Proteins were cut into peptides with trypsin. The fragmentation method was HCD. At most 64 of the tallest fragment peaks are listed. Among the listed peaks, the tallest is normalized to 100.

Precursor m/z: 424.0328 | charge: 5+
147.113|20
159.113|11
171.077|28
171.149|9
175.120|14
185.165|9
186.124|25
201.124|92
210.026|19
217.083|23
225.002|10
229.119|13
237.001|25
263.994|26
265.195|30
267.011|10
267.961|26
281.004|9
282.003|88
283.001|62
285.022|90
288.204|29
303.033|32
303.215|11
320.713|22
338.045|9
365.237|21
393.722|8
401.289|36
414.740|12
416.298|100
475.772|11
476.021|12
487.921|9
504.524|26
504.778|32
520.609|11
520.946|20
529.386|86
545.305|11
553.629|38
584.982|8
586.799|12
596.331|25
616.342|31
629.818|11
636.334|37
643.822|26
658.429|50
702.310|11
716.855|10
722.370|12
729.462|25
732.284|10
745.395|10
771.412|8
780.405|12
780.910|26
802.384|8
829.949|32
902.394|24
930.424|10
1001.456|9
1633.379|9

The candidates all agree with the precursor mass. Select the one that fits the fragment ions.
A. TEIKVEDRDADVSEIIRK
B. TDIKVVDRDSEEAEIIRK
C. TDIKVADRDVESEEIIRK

Answer: B
Matched b and y ions: 6 for A, 15 for B and 12 for C.

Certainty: firm, 99%
Annotated peaks:
147.113	y1
303.215	y2
416.298	y3
529.386	y4
265.195	y4++
658.429	y5
729.462	y6
365.237	y6++
780.405	y13++
520.609	y13+++
829.949	y14++
553.629	y14+++
596.331	y15+++
217.083	b2
629.818	b11++
320.713	y5-H2O++
586.799	y10-NH3++
722.370	y12-NH3++
520.946	y13+++ isotope